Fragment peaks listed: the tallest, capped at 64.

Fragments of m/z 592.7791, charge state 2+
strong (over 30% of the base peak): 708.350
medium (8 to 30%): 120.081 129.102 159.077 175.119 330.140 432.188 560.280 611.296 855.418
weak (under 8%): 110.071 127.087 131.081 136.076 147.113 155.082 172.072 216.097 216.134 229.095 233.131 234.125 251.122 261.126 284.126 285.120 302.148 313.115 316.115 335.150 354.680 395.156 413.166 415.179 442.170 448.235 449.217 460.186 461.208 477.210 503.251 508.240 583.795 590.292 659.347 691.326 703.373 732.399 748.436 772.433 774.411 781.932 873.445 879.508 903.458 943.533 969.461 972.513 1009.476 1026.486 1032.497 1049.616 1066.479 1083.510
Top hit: TGGNFPYLC[+57.0215]R
How sure: 0.99
Next best: n/a
Elemental formula: C52H77N15O15S | Calculated mass: 1183.5444 Da | Error: -0.7 ppm | Matched intensity: 63% | Protein match: Maspardin (Spg21, Q9CQC8) | Protein positions: 252-261 | Neutral mass: 1183.544 Da
Peak identities:
* 175.119 = y1
* 335.150 = y2
* 448.235 = y3
* 611.296 = y4
* 708.350 = y5
* 354.680 = y5++
* 855.418 = y6
* 969.461 = y7
* 1026.486 = y8
* 1083.510 = y9
* 159.077 = b2
* 216.097 = b3
* 330.140 = b4
* 477.210 = b5
* 691.326 = y5-NH3
* 1066.479 = y9-NH3
* 313.115 = b4-NH3
* 460.186 = b5-NH3
* 131.081 = a2
* 302.148 = a4
* 449.217 = a5
* 172.072 = internal GN
* 229.095 = internal GGN
* 233.131 = internal PY-CO
* 261.126 = internal PY
* 120.081 = immonium F
* 136.076 = immonium Y

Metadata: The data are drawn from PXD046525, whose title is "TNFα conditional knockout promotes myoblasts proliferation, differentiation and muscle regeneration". The sample was sourced from Mus musculus. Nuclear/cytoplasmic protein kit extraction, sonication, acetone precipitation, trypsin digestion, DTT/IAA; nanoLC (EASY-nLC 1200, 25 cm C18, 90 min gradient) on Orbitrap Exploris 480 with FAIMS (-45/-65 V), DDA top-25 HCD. Recorded for this sample: material: primary myoblasts; genotype: floxed control (Tnf flox); time: 2 days differentiation; extract: cytoplasmic protein fraction. Protein digestion was performed with trypsin. These are HCD spectra acquired on Orbitrap Exploris 480.